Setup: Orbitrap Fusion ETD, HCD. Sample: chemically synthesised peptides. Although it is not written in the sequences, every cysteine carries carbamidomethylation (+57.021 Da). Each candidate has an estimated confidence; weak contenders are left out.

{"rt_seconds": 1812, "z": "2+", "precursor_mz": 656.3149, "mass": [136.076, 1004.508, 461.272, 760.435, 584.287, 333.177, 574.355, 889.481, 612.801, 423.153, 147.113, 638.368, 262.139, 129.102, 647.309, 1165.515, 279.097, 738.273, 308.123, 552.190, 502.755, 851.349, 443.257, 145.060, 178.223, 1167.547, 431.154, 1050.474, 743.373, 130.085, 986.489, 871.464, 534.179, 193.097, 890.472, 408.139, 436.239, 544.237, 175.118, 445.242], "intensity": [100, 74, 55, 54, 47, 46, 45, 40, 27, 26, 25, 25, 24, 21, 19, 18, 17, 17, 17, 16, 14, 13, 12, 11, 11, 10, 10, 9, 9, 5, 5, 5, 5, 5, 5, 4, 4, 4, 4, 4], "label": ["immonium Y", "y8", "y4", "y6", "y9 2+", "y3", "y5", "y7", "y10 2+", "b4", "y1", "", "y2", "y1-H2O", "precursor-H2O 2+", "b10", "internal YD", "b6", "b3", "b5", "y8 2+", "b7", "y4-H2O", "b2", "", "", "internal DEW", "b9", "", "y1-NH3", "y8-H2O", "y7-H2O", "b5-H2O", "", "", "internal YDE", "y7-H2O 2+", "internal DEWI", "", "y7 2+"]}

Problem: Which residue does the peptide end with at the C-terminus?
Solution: K = lysine.

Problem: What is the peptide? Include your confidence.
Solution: SGYDEWIKADK (prob. 0.99)

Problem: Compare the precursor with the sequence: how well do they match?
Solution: Error +0.7 ppm vs. calculated m/z 656.3144.